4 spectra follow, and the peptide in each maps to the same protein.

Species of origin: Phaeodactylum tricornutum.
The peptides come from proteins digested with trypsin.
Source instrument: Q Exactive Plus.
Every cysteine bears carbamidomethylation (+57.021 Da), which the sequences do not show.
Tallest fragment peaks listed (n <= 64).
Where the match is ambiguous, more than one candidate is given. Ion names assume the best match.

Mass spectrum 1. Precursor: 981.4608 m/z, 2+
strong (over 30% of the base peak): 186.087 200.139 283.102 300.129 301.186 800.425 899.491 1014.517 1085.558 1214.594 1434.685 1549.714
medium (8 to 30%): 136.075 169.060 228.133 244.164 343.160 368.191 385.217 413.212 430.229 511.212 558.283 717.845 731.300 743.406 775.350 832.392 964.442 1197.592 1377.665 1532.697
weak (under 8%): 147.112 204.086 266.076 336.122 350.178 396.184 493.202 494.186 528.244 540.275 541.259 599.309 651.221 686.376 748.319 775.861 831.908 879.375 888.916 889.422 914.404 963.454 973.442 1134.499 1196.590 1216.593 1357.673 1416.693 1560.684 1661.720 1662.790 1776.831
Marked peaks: Imm-Y (136.075), y1+ (147.112), b2-NH3+ (169.060), b2+ (186.087), int(NI-CO) (200.139), int(NI) (228.133), y2+ (244.164), b3-NH3+ (283.102), b3+ (300.129), y3+ (301.186), int(NID) (343.160), a4+ (385.217), b4-NH3+ (396.184), b4+ (413.212), y4+ (430.229), b5-NH3+ (511.212), b5+ (528.244), y5-H2O+ (540.275), y5-NH3+ (541.259), y5+ (558.283), y6+ (686.376), y14++ (717.845), b7-NH3+ (731.300), y7+ (743.406), b7+ (748.319), y15++ (775.350), y8+ (800.425), y16++ (831.908), y17++ (888.916), y17++ isotope (889.422), y9+ (899.491), y10+ (1014.517), y11+ (1085.558), y12-H2O+ (1196.590), y12-NH3+ (1197.592), y12+ (1214.594), y13+ (1377.665), y14-H2O+ (1416.693), y14+ (1434.685), b15+ (1532.697), y15+ (1549.714), b16+ (1661.720), y16+ (1662.790), y17+ (1776.831)
Likeliest peptide: GQNIDGYEADVGGKQEGPK (prob. 99%)

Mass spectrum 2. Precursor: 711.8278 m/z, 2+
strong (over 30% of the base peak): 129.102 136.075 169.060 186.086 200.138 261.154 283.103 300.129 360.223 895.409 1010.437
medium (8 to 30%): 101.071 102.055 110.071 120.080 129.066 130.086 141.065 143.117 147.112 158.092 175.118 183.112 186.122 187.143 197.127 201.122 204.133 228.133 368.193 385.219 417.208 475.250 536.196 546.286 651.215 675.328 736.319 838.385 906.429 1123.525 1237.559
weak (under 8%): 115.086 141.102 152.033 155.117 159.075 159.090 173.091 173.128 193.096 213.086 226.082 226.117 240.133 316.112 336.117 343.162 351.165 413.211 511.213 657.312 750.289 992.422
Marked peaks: Imm-Q (101.071), Imm-E (102.055), y1-H2O+ (129.102), y1-NH3+ (130.086), Imm-Y (136.075), y1+ (147.112), a2+ (158.092), b2-NH3+ (169.060), b2+ (186.086), y2-H2O+ (186.122), int(NI-CO) (200.138), y2+ (204.133), int(NI) (228.133), y3+ (261.154), b3-NH3+ (283.103), b3+ (300.129), int(EAD) (316.112), int(DGY) (336.117), int(NID) (343.162), y4+ (360.223), a4+ (385.219), b4+ (413.211), y5+ (475.250), b5-NH3+ (511.213), y6+ (546.286), y7-H2O+ (657.312), y7+ (675.328), y8+ (838.385), y9+ (895.409), y10-H2O+ (992.422), y10+ (1010.437), y11+ (1123.525), y12+ (1237.559)
Likeliest peptide: GQNIDGYEADVGGK (prob. 99%)

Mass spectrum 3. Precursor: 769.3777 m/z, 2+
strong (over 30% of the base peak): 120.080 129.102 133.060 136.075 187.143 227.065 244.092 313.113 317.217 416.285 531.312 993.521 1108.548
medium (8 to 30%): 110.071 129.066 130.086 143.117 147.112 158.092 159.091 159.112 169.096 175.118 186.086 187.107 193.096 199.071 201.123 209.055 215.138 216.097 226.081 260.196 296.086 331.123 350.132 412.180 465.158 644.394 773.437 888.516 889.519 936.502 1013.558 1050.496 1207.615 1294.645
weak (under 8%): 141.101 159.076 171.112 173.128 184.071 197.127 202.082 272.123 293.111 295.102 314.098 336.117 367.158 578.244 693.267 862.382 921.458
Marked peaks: y1-H2O+ (129.102), y1-NH3+ (130.086), Imm-Y (136.075), int(GL-CO) (143.117), y1+ (147.112), int(SV-CO) (159.112), int(SV-H2O) (169.096), int(GL) (171.112), int(SV) (187.107), a2+ (216.097), b2-H2O+ (226.081), b2-NH3+ (227.065), b2+ (244.092), y2+ (260.196), int(VDG) (272.123), int(YE) (293.111), b3-H2O+ (313.113), b3-NH3+ (314.098), y3+ (317.217), b3+ (331.123), int(DGY) (336.117), int(GYE) (350.132), b4-H2O+ (412.180), y4+ (416.285), int(DGYE) (465.158), y5+ (531.312), y6+ (644.394), y7+ (773.437), y8+ (936.502), y9+ (993.521), y10+ (1108.548), y11+ (1207.615), y12+ (1294.645)
Likeliest peptide: DQSVDGYEIDVGLK (prob. 90%)

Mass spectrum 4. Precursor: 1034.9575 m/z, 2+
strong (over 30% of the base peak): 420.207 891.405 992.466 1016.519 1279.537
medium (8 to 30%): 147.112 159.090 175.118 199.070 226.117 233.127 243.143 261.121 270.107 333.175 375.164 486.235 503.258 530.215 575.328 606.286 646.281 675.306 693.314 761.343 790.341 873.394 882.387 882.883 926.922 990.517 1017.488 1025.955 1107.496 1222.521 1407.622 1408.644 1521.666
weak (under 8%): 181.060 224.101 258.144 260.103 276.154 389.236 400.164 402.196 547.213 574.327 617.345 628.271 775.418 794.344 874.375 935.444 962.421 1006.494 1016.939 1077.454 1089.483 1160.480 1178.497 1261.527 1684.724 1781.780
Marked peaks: y1+ (147.112), Imm-W (159.090), b2-H2O+ (199.070), int(PY-CO) (233.127), int(NK) (243.143), y2-H2O+ (258.144), int(PY) (261.121), b3-H2O+ (270.107), y2+ (276.154), y3+ (333.175), int(PYN) (375.164), y4-H2O+ (402.196), y4+ (420.207), int(PYNK) (503.258), b5-H2O+ (530.215), y5+ (606.286), y6-H2O+ (675.306), y6+ (693.314), y14++ (761.343), y8-H2O+ (873.394), y8-NH3+ (874.375), y16-H2O++ (882.387), y16-NH3++ (882.883), y8+ (891.405), y17++ (926.922), b9+ (962.421), y9+ (992.466), parent-H2O++ (1025.955), b10+ (1077.454), y10-H2O+ (1089.483), y10+ (1107.496), b11-H2O+ (1160.480), b11+ (1178.497), y11+ (1222.521), y12-H2O+ (1261.527), y12+ (1279.537), y13+ (1407.622), y14+ (1521.666), y15+ (1684.724), y16+ (1781.780)
Likeliest peptide: ESAPYNKGDDTPTSWSGEK (prob. 99%)

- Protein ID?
  Uncharacterized protein (PHATRDRAFT_44725, B7FVF0).

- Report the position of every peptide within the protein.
  DQSVDGYEIDVGLK (66-79), ESAPYNKGDDTPTSWSGEK (87-105), GQNIDGYEADVGGK (123-136), GQNIDGYEADVGGKQEGPK (123-141).

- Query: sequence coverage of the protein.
  Residues covered: 52; residues in the protein: 162; coverage: 32%.